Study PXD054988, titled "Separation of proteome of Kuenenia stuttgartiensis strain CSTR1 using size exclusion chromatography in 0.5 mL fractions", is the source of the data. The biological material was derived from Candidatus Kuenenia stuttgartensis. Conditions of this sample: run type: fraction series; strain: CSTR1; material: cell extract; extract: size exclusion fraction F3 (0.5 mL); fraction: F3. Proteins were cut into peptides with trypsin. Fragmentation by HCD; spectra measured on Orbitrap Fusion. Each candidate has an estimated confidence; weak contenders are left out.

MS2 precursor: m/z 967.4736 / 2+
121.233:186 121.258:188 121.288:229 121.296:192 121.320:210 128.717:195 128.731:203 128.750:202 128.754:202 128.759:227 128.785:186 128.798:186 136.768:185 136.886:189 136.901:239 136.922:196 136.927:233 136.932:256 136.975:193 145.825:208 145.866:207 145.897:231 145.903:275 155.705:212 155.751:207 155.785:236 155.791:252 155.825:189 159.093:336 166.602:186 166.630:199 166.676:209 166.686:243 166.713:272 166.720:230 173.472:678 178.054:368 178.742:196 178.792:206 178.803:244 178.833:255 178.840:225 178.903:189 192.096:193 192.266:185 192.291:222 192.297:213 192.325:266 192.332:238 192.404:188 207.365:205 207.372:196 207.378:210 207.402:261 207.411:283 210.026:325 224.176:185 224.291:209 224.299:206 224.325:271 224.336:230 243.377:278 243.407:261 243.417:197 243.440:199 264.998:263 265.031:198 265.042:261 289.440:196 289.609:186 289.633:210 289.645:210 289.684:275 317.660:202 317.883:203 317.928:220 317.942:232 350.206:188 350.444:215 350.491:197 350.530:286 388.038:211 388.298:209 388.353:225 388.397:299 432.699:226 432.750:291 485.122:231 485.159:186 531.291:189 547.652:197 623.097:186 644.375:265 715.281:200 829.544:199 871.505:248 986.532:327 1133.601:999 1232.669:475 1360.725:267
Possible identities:
1. GSDWQQVFDQVLENLR (90%)
Modifications: none
Elemental formula: C85H128N24O28
Explained intensity: 13%
Cleavages seen: 7 of 15
Protein's organism: Kuenenia stuttgartiensis
Measured neutral mass: 1932.933 Da
Peptide ends: one end was not made by the enzyme
Ions assigned: 531.29 = y4, 644.38 = y5, 871.51 = y7, 986.53 = y8, 1133.60 = y9, 1232.67 = y10, 1360.73 = y11, 159.09 = immonium W